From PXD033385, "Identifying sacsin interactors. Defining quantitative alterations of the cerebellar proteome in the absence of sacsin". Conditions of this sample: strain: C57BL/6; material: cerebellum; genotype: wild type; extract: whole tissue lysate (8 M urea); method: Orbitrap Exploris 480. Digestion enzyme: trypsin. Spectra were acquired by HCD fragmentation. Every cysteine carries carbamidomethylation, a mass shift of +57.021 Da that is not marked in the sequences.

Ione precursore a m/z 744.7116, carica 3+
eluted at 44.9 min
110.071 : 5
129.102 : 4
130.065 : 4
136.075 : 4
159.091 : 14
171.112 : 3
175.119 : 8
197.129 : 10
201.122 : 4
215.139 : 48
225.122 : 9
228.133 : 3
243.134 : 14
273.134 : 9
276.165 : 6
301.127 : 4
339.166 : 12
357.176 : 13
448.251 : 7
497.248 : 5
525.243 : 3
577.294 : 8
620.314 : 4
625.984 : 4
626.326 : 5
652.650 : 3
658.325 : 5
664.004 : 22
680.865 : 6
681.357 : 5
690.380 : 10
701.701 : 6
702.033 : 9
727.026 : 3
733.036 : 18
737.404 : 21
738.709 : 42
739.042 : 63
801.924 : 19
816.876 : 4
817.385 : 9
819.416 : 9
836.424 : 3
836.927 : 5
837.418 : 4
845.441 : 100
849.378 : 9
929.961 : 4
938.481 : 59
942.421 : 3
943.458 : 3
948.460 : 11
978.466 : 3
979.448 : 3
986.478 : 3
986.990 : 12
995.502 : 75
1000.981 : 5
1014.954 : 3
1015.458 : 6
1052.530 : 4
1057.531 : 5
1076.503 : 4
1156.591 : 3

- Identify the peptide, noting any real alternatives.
  ELNWSELRKQEELETATR
Assignment confidence: confident, 99%
Close rivals: n/a

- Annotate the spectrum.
  159.091 is immonium W | 175.119 is y1 | 215.139 is a2 | 225.122 is b2-H2O | 228.133 is internal LN | 243.134 is b2 | 273.134 is internal NW-CO | 276.165 is y2 | 301.127 is internal NW | 339.166 is b3-H2O | 357.176 is b3 | 448.251 is y4 | 525.243 is b4-H2O | 577.294 is y5 | 664.004 is y16³⁺ | 680.865 is y11²⁺ | 690.380 is y6 | 701.701 is y17³⁺ | 702.033 is y17³⁺ isotope | 737.404 is y12²⁺ | 738.709 is p-H2O³⁺ | 739.042 is p-NH3³⁺ | 801.924 is y13²⁺ | 819.416 is y7 | 836.927 is y14-NH3²⁺ | 845.441 is y14²⁺ | 929.961 is y15-NH3²⁺ | 938.481 is y15²⁺ | 943.458 is b15²⁺ | 948.460 is y8 | 986.990 is y16-NH3²⁺ | 995.502 is y16²⁺